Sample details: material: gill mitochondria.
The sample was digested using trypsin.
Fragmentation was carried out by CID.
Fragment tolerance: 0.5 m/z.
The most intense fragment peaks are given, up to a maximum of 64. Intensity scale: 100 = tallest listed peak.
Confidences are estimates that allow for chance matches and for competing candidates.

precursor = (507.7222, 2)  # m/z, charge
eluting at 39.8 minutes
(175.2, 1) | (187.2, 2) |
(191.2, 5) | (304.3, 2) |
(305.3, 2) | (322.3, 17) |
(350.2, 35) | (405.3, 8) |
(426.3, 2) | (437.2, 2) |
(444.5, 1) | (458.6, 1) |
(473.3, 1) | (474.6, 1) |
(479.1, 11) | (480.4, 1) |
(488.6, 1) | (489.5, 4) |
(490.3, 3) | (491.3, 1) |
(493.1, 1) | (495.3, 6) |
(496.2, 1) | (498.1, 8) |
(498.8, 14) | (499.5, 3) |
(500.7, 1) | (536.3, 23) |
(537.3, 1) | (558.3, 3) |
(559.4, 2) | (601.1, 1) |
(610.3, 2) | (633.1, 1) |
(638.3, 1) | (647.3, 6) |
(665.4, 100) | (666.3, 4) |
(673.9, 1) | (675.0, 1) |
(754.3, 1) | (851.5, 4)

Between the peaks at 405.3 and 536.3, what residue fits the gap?
They sit 131.0 apart, and that matches methionine (M) (residue mass 131.0).

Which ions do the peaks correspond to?
ion	m/z
y3	405.3
y4	536.3
y5	665.4
y6	851.5
b2	350.2
b3	479.1
b4	610.3
y5-H2O	647.3
a2	322.3
precursor-H2O++	498.8
y4 isotope	537.3
y5 isotope	666.3

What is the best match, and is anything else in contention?
YWEMTER
Confidence in the match: 0.99

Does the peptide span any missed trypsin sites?
No.

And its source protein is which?
Acetyl-coenzyme A synthetase (A0A8W8HUC6), residues 367 to 373 (not unique: other genes encoding it, 1).